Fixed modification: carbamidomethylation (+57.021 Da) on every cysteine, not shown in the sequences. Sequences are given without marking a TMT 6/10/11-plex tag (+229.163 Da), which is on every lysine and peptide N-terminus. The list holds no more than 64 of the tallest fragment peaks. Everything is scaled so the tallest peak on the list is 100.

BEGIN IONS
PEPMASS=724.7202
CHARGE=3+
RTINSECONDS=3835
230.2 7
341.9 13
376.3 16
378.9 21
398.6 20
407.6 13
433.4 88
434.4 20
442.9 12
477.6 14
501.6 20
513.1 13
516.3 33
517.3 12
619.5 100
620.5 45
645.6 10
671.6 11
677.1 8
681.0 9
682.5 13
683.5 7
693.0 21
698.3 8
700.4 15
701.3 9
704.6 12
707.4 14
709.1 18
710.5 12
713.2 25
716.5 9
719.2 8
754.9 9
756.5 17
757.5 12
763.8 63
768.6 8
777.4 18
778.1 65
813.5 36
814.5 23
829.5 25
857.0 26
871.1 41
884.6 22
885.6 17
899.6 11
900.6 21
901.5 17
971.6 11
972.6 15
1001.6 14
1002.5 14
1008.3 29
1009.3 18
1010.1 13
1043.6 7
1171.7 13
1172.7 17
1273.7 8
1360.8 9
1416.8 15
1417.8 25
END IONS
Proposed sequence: GTQPSLASAETSGHWGK - almost certain
Formula: C89[13C]8H152N24[15N]2O30
Error: +0.5 ppm
Intensity explained: 44%
Bonds covered: 9 of 16
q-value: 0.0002
From protein: Zinc finger and BTB domain-containing protein 3 (ZBTB3, Q9H5J0)
Position in protein: 202-218
Species: Homo sapiens
Residues whose order the peaks leave open: G1-Q3, P4-A7, A9-E10, S12-G13
Ions assigned:
619.5  y3
433.4  y2
620.5  y3 13C
813.5  y5 or b6
516.3  b3
884.6  b7
378.9  y4++
900.6  y6
434.4  y2 13C
777.4  b14++
709.1  b13++
756.5  y4
376.3  y1
1416.8  b13
1001.6  y7
1171.7  b10
682.5  b5-H2O
407.6  y5++ or b6++
517.3  b3 13C
971.6  b8
671.6  b12-H2O++ or y11-H2O++
768.6  b14-H2O++

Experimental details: Material from Homo sapiens was analysed. The sample: run type: fraction series; strain: Jurkat; material: cells; health: T-cell acute lymphoblastic leukemia cell line; time: 4 hours; tmt channels: vehicle (DMSO) x3, ALV1 1 µM, ALV2 1 µM; fraction: 24. Digestion: trypsin. The measurements used Orbitrap Fusion Lumos as the mass spectrometer and CID for fragmentation. Low-resolution MS/MS; allow 0.5 m/z on fragment masses.